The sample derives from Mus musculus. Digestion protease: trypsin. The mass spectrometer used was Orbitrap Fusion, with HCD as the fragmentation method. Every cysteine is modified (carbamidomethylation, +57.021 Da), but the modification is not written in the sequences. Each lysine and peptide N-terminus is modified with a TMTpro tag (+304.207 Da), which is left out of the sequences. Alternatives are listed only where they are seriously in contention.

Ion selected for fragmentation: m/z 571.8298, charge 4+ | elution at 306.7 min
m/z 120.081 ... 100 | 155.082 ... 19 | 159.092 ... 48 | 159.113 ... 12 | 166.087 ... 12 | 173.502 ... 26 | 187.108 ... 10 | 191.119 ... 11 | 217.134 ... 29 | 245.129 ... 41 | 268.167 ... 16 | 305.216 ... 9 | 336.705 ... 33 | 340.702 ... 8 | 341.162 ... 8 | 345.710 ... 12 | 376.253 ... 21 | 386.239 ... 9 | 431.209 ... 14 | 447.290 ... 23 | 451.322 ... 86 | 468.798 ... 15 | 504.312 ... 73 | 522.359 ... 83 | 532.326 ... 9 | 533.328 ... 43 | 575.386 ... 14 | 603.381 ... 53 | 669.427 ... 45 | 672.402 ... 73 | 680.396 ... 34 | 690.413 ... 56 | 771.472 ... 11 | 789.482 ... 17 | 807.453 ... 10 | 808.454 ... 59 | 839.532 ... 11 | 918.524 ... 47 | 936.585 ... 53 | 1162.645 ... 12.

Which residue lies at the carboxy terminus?
K = lysine.

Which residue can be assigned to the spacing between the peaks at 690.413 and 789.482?
Gap: 99.069 | Match: valine (V) | Residue mass: 99.068

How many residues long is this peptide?
It has 16 residues.

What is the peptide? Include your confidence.
AAGVSVEPFWPGLFAK, probability 99%

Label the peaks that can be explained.
imm F 120.081
y1 451.322
y2 522.359
b5-H2O 672.402
b3 504.312
b5 690.413
y6 936.585
b4 603.381
imm W 159.092
b7 918.524
y3 669.427
PF internal 245.129
PF-CO internal 217.134
b2 447.290
b1 376.253
PG internal 155.082
b6 789.482
PGL internal 268.167
y6++ 468.798
PFW internal 431.209
a4 575.386
VS-CO internal 159.113
b9 1162.645
y5 839.532
b6-H2O 771.472
VS internal 187.108
cleaved tag 305.216
WPG internal 341.162

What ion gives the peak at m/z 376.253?
The peak at m/z 376.253 belongs to b1, i.e. the first residue (A), charge 1+.